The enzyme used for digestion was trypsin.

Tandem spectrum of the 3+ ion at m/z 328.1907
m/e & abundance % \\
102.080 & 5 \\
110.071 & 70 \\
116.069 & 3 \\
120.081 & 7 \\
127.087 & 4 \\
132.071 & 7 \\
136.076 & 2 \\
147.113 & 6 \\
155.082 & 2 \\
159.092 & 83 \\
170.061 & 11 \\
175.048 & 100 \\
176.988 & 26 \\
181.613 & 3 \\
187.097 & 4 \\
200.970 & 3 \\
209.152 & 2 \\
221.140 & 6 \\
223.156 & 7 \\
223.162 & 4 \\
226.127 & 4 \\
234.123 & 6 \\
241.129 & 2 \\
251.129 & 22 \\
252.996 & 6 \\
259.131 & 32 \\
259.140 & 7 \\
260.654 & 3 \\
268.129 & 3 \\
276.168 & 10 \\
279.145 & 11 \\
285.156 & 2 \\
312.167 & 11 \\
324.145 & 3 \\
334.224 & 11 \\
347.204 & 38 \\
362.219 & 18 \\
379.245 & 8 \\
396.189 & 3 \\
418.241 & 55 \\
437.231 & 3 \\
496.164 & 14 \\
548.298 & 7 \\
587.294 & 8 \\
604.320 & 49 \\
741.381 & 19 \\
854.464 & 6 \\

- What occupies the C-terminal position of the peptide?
  Arginine, i.e. R.

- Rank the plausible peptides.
  KIHWAATR
Est. probability: 99%
Could also be: n/a

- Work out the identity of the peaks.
  - 159.092: Imm-W
- 110.071: Imm-H
- 418.241: y4
- 604.320: y5
- 347.204: y3
- 741.381: y6
- 362.219: b3-NH3
- 276.168: y2
- 587.294: y5-NH3
- 379.245: b3
- 259.140: y2-NH3
- 548.298: b4-NH3
- 854.464: y7
- 437.231: int IHW
- 324.145: int HW
- 181.613: b3-NH3^2

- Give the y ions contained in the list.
  y2, y3, y4, y5, y6 and y7.

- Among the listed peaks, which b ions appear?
  b3.

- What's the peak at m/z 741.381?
  At m/z 741.381: y6, corresponding to the last 6 residues (HWAATR), charge 1+.